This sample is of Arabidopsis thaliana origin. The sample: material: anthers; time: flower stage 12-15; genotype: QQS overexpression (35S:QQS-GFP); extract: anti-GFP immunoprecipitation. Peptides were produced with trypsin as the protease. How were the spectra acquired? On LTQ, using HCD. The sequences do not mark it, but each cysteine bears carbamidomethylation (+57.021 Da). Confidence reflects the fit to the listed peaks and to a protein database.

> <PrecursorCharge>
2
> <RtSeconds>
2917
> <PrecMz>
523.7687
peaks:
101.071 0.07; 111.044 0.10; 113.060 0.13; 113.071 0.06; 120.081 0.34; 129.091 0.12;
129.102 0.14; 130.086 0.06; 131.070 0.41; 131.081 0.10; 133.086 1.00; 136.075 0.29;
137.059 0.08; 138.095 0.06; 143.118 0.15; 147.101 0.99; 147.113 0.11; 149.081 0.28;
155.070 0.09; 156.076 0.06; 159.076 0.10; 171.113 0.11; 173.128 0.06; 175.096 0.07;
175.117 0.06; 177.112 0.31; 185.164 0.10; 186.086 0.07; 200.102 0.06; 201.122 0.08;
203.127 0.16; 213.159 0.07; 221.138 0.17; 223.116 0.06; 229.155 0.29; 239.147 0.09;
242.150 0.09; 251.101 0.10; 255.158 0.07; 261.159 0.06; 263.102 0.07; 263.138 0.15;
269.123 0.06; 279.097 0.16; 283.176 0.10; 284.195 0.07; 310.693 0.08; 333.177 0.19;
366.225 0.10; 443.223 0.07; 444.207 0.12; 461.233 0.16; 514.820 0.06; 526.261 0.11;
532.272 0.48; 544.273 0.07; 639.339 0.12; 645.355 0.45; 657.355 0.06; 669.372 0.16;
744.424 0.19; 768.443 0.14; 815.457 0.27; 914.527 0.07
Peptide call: YDVFLSFR
P(correct): 0.35
Alternatives: YDVFISFR 0.35
Mass alone cannot separate the I and L versions.
Neutral mass: 1045.523 Da
Matched peaks for the leading candidate: Imm-F (120.081) | Imm-Y (136.075) | b2 (279.097) | y5 (669.372) | y6 (768.443) | a2 (251.101) | y1 (175.117)